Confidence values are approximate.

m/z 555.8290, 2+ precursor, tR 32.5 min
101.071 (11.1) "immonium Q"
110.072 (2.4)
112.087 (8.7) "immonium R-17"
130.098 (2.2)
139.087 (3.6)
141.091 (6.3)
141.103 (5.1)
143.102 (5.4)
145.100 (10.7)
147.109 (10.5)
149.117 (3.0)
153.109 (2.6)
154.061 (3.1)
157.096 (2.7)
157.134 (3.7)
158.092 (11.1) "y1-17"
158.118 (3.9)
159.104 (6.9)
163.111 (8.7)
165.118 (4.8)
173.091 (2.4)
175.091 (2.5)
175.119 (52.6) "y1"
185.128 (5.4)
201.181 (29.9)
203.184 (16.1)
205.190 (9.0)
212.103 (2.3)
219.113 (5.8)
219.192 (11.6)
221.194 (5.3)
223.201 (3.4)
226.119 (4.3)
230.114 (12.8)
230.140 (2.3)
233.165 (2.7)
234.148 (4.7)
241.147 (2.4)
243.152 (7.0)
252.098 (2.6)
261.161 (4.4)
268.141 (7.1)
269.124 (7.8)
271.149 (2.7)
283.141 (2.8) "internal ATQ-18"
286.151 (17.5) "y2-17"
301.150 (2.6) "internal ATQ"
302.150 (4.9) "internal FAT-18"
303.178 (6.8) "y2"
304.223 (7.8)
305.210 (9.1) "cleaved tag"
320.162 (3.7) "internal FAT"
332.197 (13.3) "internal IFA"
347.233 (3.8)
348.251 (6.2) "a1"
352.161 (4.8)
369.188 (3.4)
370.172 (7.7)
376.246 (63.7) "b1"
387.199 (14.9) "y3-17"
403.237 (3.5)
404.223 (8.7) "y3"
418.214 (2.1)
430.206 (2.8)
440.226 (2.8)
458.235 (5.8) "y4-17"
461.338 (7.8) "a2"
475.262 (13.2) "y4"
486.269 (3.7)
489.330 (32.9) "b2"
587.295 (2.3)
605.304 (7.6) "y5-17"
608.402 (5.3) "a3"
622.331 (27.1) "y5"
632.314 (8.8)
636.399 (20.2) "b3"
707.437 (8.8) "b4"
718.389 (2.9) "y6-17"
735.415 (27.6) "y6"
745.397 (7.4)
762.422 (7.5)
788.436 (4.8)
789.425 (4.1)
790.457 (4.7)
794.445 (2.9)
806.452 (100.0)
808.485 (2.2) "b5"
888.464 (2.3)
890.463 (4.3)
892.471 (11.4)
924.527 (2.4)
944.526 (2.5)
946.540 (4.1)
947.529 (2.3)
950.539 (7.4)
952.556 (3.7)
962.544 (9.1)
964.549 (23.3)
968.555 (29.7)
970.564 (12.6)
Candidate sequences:
1. [iTRAQ8plex]-AIFATQR | near certain, 99%
Error: -5.9 ppm
Matched intensity: 42%
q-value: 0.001
Observed mass: 1109.643 Da

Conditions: The sample was obtained from Capra hircus. For digestion, trypsin was used. The data come from Q Exactive HF.